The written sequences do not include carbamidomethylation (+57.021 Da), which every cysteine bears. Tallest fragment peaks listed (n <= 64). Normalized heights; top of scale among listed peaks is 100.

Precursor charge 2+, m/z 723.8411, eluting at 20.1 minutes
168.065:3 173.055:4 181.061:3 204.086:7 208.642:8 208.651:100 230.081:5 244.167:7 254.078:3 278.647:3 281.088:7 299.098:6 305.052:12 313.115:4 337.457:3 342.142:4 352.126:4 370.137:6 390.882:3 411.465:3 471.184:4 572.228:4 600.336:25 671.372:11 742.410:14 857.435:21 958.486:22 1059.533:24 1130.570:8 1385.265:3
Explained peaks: [(244.167, "y2"), (600.336, "y6"), (671.372, "y7"), (742.410, "y8"), (857.435, "y9"), (958.486, "y10"), (1059.533, "y11"), (1130.570, "y12"), (173.055, "b2"), (230.081, "b3"), (299.098, "b4-H2O"), (370.137, "b5-H2O"), (471.184, "b6-H2O"), (572.228, "b7-H2O")]
Proposed peptides:
* GDGSATTDAAPATSPK	99%
PTMs: none
Precursor mass error: +2.9 ppm
Intensity explained: 48%
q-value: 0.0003
Protein match: Neuromodulin (Gap43, P06837)
Protein positions: 83-98
Protein's organism: Mus musculus
Precursor neutral mass: 1445.668 Da
Cleavage: one end was not made by the enzyme

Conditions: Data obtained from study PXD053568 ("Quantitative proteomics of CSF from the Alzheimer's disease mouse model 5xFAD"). In terms of species, the sample is from Mus musculus. The sample: material: cerebrospinal fluid. The proteins had been digested by trypsin. Fragmentation: HCD; instrument: Q Exactive HF.